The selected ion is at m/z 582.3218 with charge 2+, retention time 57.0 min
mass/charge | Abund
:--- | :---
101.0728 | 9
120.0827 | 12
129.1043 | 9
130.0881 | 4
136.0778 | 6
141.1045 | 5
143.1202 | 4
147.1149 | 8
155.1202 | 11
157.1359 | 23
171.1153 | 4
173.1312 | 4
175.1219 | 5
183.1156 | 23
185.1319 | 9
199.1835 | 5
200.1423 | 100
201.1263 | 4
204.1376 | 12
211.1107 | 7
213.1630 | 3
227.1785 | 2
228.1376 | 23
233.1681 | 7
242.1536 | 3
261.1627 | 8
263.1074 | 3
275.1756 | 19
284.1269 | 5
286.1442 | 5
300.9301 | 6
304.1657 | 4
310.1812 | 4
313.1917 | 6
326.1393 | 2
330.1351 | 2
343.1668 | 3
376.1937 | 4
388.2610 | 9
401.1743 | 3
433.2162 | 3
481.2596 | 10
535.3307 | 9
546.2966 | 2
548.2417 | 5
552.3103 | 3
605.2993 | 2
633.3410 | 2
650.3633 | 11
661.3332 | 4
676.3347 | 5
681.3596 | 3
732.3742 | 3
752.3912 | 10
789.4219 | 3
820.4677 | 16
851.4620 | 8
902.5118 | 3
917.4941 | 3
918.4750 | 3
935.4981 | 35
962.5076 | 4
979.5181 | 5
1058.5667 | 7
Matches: {"AIQVAEELYK": 0.90}
Modifications: none | Theoretical neutral mass: 1162.6234 Da | Precursor error: +4.9 ppm | Backbone bonds with an ion: 7 of 9 | Protein: DEAD-box ATP-dependent RNA helicase CshA (cshA, A0A2X0QDV6) | Organism: Brochothrix thermosphacta | Precursor neutral mass: 1162.629 Da | Termini: one end was not made by the enzyme | Order taken from the database: A1-I2, E7-L8
Annotated peaks:
mz,ion
147.1149,y1
310.1812,y2
552.3103,y4
681.3596,y5
752.3912,y6
851.4620,y7
979.5181,y8
185.1319,b2
313.1917,b3
129.1043,y1-H2O
130.0881,y1-NH3
481.2596,y8-H2O++
157.1359,a2
101.0728,Imm-Q
136.0778,Imm-Y

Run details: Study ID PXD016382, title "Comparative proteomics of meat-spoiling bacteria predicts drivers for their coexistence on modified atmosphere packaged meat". Sample conditions: material: bacterial cells; medium: meat simulation medium; time: exponential growth phase. The protease here was trypsin. Instrument: Q Exactive HF-X (fragmentation by HCD).